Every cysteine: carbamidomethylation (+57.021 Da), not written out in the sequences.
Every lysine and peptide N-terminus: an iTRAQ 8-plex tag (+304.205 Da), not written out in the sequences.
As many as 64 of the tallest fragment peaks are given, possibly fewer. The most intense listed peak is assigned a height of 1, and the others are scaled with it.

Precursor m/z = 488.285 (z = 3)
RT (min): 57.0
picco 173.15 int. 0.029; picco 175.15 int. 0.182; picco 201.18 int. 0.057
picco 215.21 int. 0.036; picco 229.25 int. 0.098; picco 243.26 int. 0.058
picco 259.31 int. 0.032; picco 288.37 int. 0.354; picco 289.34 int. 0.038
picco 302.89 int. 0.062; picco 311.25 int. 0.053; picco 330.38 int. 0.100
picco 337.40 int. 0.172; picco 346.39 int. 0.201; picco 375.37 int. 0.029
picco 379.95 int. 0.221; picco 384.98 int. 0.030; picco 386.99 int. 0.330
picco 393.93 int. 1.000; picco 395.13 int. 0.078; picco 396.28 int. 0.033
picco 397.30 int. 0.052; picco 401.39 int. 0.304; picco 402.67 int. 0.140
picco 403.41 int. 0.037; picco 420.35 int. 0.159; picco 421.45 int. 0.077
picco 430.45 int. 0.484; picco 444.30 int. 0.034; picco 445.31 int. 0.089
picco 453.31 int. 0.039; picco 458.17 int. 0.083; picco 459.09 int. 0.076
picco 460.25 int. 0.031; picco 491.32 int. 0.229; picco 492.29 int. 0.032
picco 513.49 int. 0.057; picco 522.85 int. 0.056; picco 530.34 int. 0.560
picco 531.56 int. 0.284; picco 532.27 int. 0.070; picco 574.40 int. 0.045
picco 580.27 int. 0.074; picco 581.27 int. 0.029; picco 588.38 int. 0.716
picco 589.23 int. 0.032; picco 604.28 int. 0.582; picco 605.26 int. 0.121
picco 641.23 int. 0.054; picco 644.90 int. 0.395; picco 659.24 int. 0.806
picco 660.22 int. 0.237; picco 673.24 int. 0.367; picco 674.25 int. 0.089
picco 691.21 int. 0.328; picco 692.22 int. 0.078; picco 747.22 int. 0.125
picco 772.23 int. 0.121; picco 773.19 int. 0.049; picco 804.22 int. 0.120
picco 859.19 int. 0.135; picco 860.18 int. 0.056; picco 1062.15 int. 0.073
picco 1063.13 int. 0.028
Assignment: DALSLEEILR (99%)
Modifications: only the fixed ones; Molecular formula: C57[13C]7H111N16[15N]O21; Calculated mass: 1461.8346 Da; Explained intensity: 71%; Backbone bonds with an ion: 9 of 9; Measured neutral mass: 1461.833 Da; Stretches of unproven order: none
Explained peaks: 175.15 y1+; 288.37 y2+; 401.39 y3+; 201.18 y3++; 530.34 y4+; 659.24 y5+; 330.38 y5++; 772.23 y6+; 386.99 y6++; 430.45 y7++; 420.35 b1+; 491.32 b2+; 604.28 b3+; 691.21 b4+; 346.39 b4++; 402.67 b5++; 588.38 b8++; 644.90 b9++; 393.93 b5-H2O++; 458.17 b6-H2O++; 492.29 b2+ M+1; 605.26 b3+ M+1; 660.22 y5+ M+1; 692.22 b4+ M+1; 773.19 y6+ M+1

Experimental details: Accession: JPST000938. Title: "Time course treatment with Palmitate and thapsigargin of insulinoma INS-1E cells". Source organism: Rattus rattus. Conditions of this sample: material: INS-1E insulinoma cells; strain: INS-1E. Protein cleavage by trypsin. Peptides were fragmented with CID and the spectra were recorded on LTQ Orbitrap Velos. The fragment scans are low resolution (about ±0.5 m/z).